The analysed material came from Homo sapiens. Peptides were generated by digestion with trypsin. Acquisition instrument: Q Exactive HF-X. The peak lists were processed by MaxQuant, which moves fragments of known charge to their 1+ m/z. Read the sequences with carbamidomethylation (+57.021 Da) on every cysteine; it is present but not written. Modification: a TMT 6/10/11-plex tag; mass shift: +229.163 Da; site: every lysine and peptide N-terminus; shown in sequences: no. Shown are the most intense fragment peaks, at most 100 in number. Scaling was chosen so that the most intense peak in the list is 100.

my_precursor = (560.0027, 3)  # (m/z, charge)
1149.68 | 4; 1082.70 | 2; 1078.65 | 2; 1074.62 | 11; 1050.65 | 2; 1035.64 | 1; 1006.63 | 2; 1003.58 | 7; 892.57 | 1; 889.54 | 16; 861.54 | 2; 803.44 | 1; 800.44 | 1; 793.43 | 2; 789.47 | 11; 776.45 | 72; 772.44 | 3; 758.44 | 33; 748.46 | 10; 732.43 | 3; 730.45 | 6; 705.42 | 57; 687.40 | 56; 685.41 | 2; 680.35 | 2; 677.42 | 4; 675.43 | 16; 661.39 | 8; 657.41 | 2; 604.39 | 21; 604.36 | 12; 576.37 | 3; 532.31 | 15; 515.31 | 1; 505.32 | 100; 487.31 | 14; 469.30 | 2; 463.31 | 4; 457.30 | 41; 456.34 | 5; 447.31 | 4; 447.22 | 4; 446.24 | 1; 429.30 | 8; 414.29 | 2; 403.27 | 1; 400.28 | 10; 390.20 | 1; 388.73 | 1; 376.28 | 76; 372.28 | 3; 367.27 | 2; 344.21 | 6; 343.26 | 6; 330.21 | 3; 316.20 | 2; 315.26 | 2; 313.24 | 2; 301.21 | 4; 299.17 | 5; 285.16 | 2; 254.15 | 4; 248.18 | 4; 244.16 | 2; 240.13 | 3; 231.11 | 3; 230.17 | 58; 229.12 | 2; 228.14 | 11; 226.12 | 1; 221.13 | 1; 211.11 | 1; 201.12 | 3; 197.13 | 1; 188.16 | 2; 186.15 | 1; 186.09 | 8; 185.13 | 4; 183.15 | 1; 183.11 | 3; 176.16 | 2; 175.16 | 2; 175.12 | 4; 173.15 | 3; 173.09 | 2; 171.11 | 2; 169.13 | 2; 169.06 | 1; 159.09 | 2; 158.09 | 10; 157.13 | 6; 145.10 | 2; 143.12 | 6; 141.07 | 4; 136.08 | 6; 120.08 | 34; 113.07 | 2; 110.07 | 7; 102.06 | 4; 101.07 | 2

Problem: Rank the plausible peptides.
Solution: NLFTALNAVEK, very strong, 99%

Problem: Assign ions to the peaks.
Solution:
Imm-E 102.06
Imm-F 120.08
AV-CO internal 143.12
TA-CO internal 145.10
AL-CO internal 157.13
NA-CO internal 158.09
AV internal 171.11
TA internal 173.09
AL internal 185.13
NA internal 186.09
VE-CO internal 201.12
VE-H2O internal 211.11
LN internal 228.14
VE internal 229.12
tag ion 230.17
y2-H2O(2+) 244.16
NAV internal 285.16
ALN internal 299.17
b1 344.21
y1 376.28
a2 429.30
b2 457.30
y2-H2O 487.31
y2 505.32
a3 576.37
b3 604.36
y3 604.39
y4-H2O 657.41
y4 675.43
a4 677.42
b4-H2O 687.40
b4 705.42
a5 748.46
b5-H2O 758.44
y5-NH3 772.44
b5 776.45
y5 789.47
a6 861.54
b6 889.54
b7 1003.58
b8 1074.62

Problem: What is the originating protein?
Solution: Microtubule-associated tumor suppressor 1 (MTUS1, Q9ULD2), residues 867 to 877.

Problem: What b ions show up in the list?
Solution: b1, b2, b3, b4, b5, b6, b7 and b8.

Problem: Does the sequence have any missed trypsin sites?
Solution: Zero.